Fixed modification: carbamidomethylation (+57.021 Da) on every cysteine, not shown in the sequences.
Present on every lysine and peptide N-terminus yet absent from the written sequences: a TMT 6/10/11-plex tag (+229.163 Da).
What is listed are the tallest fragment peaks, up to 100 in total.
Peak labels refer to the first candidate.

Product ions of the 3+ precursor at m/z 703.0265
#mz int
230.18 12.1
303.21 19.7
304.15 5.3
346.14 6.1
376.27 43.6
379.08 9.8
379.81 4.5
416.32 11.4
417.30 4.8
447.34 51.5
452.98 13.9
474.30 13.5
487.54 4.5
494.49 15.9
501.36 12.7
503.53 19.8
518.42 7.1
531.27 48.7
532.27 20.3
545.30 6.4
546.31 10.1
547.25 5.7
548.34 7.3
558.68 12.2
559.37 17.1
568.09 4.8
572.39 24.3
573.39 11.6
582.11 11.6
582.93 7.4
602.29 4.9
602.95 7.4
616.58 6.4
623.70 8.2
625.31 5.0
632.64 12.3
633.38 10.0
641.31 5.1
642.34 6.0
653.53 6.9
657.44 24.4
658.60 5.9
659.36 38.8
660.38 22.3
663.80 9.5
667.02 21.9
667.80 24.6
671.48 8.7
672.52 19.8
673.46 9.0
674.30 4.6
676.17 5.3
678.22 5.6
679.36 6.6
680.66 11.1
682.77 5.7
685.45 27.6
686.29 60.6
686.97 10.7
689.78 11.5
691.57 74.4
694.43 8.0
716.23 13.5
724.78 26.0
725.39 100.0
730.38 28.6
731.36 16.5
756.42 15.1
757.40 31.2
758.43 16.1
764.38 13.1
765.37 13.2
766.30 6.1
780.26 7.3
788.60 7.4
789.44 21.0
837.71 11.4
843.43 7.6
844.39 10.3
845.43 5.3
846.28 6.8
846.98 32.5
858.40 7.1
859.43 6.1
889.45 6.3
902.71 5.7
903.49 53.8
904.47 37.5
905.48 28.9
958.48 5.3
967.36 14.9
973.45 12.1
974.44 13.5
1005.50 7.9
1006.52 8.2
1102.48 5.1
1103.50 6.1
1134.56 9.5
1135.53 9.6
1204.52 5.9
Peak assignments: 303.21: y2, 416.32: y3, 494.49: b8-H2O++, 501.36: b3, 503.53: b8++, 531.27: y4, 532.27: y4 isotope, 572.39: b4, 573.39: b4 isotope, 602.29: y10++, 625.31: b10++, 641.31: y5-H2O, 642.34: y5-NH3, 659.36: y5, 724.78: b12++, 730.38: y6, 731.36: y6 isotope, 757.40: b6, 758.43: b6 isotope, 858.40: y7, 973.45: y8, 1005.50: b8, 1102.48: y9, 1134.56: b9
Sequences that fit:
- ASLAQGFTEDQAQDIQR (confident, 99%)
Mods: only the fixed ones; Formula: C86[13C]4H144N25[15N]O32; Error: +1.5 ppm; Intensity explained: 26%; Protein: Fanconi anemia group G protein (FANCG, O15287); Protein positions: 82-98; Measured neutral mass: 2106.058 Da

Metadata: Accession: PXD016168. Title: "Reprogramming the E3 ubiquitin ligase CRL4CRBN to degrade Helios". Source species: Homo sapiens. Experimental condition: run type: fraction series; strain: Jurkat; material: cells; health: T-cell acute lymphoblastic leukemia cell line; time: 4 hours; tmt channels: vehicle (DMSO) x3, ALV1 1 µM, ALV2 1 µM; fraction: 5. The digesting enzyme was trypsin. The fragmentation method was CID, and the measurements were made on Orbitrap Fusion Lumos. Fragment m/z values are accurate only to about 0.5.